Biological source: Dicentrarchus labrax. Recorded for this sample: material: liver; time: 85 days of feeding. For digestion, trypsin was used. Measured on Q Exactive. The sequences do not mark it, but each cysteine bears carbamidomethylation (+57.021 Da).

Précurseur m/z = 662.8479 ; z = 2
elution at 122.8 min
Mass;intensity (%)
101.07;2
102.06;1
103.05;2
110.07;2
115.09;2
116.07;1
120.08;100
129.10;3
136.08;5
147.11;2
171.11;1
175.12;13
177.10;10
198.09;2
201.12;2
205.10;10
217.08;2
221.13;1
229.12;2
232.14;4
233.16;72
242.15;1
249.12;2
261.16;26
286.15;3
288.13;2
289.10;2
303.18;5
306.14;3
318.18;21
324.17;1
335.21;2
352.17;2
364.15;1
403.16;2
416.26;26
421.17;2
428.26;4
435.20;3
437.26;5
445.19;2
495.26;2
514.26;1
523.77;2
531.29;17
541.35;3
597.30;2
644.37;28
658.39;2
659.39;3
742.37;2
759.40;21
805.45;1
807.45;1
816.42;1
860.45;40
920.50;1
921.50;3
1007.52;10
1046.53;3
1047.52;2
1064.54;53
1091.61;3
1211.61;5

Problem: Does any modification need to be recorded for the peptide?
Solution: None to report.

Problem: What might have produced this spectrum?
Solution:
1) LFGFTDIDIQR	high, 99%

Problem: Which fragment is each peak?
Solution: y1 +R at 175.12, y2 +Q at 303.18, y3 +I at 416.26, y4 +D at 531.29, y5 +I at 644.37, y6 +D at 759.40, y7 +T at 860.45, y8 +F at 1007.52, y9 +G at 1064.54, y10 +F at 1211.61, b2 +LF at 261.16, b3 +G at 318.18, y2-NH3 at 286.15, y4-NH3 at 514.26, y6-NH3 at 742.37, y8-H2O++ at 495.26, y9-H2O at 1046.53, y9-NH3 at 1047.52, y9-H2O++ at 523.77, y10-H2O++ at 597.30, a2 at 233.16, FG-CO internal at 177.10, DI-CO internal at 201.12, FG internal at 205.10, TD internal at 217.08, FT-CO internal at 221.13, DI internal at 229.12, IQ internal at 242.15, FT internal at 249.12, GFT-H2O internal at 288.13, GFT internal at 306.14, FGF internal at 352.17, FTD internal at 364.15, GFTD internal at 421.17, TDID internal at 445.19, immonium Q at 101.07, immonium F at 120.08

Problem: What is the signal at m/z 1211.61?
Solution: The ion y10 accounts for m/z 1211.61: the last 10 residues (FGFTDIDIQR), charge 1+.

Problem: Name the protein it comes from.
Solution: Epoxide hydrolase (ephx1, A0A8P4KJD3), residues 270 to 280.